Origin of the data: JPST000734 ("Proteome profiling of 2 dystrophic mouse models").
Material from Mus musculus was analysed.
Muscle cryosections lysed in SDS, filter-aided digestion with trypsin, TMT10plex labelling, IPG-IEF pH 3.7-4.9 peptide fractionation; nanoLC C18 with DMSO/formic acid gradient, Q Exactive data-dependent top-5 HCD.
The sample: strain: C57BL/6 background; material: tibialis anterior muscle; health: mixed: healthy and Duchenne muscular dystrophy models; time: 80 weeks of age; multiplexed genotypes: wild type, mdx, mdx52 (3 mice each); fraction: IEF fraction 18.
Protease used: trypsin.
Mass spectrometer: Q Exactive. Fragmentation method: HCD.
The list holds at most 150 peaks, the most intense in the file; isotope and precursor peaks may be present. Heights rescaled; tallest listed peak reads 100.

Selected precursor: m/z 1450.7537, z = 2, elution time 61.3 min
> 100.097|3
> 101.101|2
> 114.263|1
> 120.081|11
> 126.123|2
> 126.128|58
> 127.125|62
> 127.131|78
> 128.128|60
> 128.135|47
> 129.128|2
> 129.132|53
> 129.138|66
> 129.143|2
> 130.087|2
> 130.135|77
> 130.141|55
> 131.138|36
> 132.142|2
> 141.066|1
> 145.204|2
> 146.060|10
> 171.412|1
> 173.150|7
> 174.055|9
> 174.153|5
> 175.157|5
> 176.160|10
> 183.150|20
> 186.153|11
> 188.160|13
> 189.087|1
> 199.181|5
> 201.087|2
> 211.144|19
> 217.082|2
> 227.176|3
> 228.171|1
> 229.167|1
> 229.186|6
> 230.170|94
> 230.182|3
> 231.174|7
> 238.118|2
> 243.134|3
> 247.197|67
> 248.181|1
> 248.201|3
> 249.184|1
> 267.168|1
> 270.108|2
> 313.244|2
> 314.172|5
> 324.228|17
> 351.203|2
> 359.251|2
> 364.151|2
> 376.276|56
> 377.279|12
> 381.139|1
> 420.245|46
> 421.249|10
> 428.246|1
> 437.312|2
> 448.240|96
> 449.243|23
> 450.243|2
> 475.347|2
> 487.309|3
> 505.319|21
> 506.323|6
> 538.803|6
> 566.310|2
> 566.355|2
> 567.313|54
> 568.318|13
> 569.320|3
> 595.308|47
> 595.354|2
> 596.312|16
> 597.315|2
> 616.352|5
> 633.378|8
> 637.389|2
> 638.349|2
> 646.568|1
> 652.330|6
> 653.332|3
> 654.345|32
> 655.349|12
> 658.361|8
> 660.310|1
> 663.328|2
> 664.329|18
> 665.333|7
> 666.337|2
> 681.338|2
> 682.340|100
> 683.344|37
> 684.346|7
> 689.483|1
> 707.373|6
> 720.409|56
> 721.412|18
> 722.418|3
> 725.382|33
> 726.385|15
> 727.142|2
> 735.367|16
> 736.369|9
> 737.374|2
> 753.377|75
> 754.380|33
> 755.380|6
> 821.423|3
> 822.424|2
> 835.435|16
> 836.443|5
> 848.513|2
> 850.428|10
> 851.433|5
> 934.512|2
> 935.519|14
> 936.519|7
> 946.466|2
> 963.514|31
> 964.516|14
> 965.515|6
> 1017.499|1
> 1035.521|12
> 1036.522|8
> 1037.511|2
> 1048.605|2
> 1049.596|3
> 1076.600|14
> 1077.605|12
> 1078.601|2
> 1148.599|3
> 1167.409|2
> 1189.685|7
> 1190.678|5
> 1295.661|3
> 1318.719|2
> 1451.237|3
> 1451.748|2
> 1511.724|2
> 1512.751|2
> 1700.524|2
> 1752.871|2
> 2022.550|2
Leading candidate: (tmt)-W(diox)FSAPLLLEASEFLAEDSQEK(tmt)
Match confidence: 90%
Mods: a TMT 6/10/11-plex tag on the N-terminus, dioxidation on W1 and a TMT 6/10/11-plex tag on K21
Theoretical neutral mass: 2899.4897 Da
Precursor error: +1.1 ppm
Explained intensity: 88%
Cleavages seen: 17 of 20
Protein: UDP-glucose:glycoprotein glucosyltransferase 1 (Uggt1, Q6P5E4)
Taxon: Mus musculus
Measured neutral mass: 2899.493 Da
Residues the ladder does not order: A10-E12, A15-E16
Assigned peaks:
120.081  imm F
126.123  reporter
126.128  reporter
127.125  reporter
127.131  reporter
128.128  reporter
128.135  reporter
129.128  reporter
129.132  reporter
129.138  reporter
129.143  reporter
130.135  reporter
130.141  reporter
131.138  reporter
132.142  reporter+i
183.150  int. PL-CO
189.087  int. SE-CO
199.181  int. LL-CO
201.087  int. EA
211.144  int. PL
217.082  int. SE
227.176  int. LL
230.170  intact tag
231.174  intact tag+i
243.134  int. LE
314.172  int. LEA
324.228  int. PLL
359.251  y1-NH3
364.151  int. SEF
376.276  y1
377.279  y1+i
420.245  a1
421.249  a1+i
437.312  int. PLLL
448.240  b1
449.243  b1+i
450.243  b1+2i
487.309  y2-H2O
505.319  y2
506.323  y2+i
566.355  int. PLLLE
567.313  a2
568.318  a2+i
569.320  a2+2i
595.308  b2
596.312  b2+i
597.315  b2+2i
616.352  y3-NH3
633.378  y3
637.389  int. PLLLEA
654.345  a3
655.349  a3+i
664.329  b3-H2O
665.333  b3-H2O+i
666.337  b3-H2O+2i
682.340  b3
683.344  b3+i
684.346  b3+2i
720.409  y4
721.412  y4+i
722.418  y4+2i
725.382  a4
726.385  a4+i
735.367  b4-H2O
736.369  b4-H2O+i
737.374  b4-H2O+2i
753.377  b4
754.380  b4+i
755.380  b4+2i
835.435  y5
836.443  y5+i
850.428  b5
851.433  b5+i
935.519  a6
936.519  a6+i
946.466  y6-H2O
963.514  b6
964.516  b6+i
965.515  b6+2i
1017.499  y7-H2O
1035.521  y7
1036.522  y7+i
1048.605  a7
1076.600  b7
1077.605  b7+i
1078.601  b7+2i
1148.599  y8
1189.685  b8
1190.678  b8+i
1295.661  y9
1318.719  b9